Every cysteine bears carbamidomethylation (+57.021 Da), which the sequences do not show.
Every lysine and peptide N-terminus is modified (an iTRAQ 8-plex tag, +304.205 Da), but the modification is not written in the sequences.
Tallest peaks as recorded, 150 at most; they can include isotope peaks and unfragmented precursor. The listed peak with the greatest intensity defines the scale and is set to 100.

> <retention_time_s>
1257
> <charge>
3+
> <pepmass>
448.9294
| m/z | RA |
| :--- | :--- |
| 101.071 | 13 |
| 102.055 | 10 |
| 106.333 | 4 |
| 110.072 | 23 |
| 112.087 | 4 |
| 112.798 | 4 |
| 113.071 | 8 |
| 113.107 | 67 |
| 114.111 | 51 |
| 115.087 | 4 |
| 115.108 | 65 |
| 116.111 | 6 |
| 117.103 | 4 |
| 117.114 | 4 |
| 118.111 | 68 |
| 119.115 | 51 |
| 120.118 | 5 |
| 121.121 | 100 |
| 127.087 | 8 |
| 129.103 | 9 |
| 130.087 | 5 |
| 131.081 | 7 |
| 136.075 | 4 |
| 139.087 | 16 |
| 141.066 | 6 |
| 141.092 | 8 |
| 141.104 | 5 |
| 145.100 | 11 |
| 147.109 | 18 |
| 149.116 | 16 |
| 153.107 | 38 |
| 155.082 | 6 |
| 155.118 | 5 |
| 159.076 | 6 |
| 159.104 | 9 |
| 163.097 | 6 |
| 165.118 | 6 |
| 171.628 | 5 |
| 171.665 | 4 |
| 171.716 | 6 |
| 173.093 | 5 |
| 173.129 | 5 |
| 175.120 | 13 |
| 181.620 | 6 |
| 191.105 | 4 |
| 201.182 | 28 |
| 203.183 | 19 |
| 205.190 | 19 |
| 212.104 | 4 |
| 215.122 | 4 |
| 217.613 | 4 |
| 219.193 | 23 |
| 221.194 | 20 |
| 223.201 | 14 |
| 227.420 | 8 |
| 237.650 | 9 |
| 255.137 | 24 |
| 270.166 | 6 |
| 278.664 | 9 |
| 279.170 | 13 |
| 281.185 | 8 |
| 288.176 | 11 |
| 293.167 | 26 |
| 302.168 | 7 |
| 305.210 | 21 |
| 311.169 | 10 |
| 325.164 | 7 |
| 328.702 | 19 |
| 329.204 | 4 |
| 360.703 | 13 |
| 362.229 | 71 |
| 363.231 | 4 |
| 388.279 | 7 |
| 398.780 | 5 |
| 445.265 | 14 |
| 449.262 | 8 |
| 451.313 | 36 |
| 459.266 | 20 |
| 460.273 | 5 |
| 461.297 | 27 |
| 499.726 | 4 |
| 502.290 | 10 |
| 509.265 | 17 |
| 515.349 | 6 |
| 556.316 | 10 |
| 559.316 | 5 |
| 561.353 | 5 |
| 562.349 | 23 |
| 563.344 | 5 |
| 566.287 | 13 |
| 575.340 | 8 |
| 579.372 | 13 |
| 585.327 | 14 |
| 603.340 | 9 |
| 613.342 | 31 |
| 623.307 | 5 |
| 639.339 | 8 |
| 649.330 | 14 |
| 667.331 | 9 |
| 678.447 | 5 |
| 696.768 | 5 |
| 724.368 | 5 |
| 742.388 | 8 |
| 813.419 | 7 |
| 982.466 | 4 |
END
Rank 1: GM[Oxidation]GTVQK
Assignment confidence: confident
Other candidates: nothing close
Modified residues: oxidation on M2
Elemental formula: C43[13C]14H101N15[15N]2O17S
Monoisotopic mass: 1343.7692 Da
Explained intensity: 45%
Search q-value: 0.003
Observed mass: 1343.766 Da
Residues the ladder does not order: none
Peak annotations: y1 +K at 451.313, y2 +Q at 579.372, b1 +G at 362.229, b2 +M[Oxidation] at 509.265, b3 +G at 566.287, b4 +T at 667.331, y2-NH3 at 562.349, b2-CH4SO at 445.265, b3-CH4SO at 502.290, a4 at 639.339, Q immonium at 101.071, whole tag at 305.210, reporter ion at 113.107, reporter ion at 114.111, reporter ion at 115.108, reporter ion at 116.111, reporter ion at 117.103, reporter ion at 117.114, reporter ion at 118.111, reporter ion at 119.115, reporter ion at 120.118, reporter ion at 121.121, b1 isotope at 363.231

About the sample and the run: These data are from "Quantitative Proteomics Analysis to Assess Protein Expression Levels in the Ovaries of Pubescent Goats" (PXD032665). The sample comes from Capra hircus. Experimental condition: strain: Anhui white goat; material: ovary; itraq mix: prepubertal and pubertal ovaries. Digested with trypsin. The spectra were recorded on Q Exactive HF.